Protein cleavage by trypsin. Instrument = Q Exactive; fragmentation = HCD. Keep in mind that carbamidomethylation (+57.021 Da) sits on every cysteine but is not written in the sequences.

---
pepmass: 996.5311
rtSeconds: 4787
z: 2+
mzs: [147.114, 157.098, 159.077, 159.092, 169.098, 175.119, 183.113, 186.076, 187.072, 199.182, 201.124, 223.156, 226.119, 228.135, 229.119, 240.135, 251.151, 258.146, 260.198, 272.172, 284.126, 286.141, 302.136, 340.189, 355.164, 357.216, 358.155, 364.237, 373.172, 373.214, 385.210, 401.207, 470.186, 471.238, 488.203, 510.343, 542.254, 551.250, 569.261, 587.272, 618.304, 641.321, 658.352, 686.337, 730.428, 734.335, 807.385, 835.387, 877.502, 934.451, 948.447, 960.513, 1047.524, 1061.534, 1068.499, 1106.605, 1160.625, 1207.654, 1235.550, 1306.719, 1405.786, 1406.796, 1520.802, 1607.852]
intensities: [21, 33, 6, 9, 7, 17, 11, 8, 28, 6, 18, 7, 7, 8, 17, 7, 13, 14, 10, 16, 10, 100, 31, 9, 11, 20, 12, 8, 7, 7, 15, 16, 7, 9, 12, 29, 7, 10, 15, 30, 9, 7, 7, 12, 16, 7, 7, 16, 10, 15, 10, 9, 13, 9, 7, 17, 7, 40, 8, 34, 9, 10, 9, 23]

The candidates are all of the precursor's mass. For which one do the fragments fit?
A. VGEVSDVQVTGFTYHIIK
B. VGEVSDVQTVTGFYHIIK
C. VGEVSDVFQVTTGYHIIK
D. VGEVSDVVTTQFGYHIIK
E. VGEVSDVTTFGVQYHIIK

D fits best. b and y ions that find a matching peak: 12 for A, 13 for B, 13 for C, 15 for D and 12 for E.

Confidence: near certain, 99%
Labelled peaks:
mz,ion
147.114,y1
260.198,y2
510.343,y4
730.428,y6
877.502,y7
1106.605,y9
1207.654,y10
1306.719,y11
1405.786,y12
1607.852,y14
157.098,b2
286.141,b3
385.210,b4
587.272,b6
686.337,b7
569.261,b6-H2O
258.146,a3
357.216,a4
159.077,internal GE-CO
183.113,internal VT-H2O
187.072,internal GE
201.124,internal VT
223.156,internal HI-CO
229.119,internal EV
251.151,internal HI
284.126,internal VSD-H2O
302.136,internal VSD
358.155,internal GYH
364.237,internal HII
373.172,internal GEVS
401.207,internal VSDV
471.238,internal GYHI
1406.796,y12 13C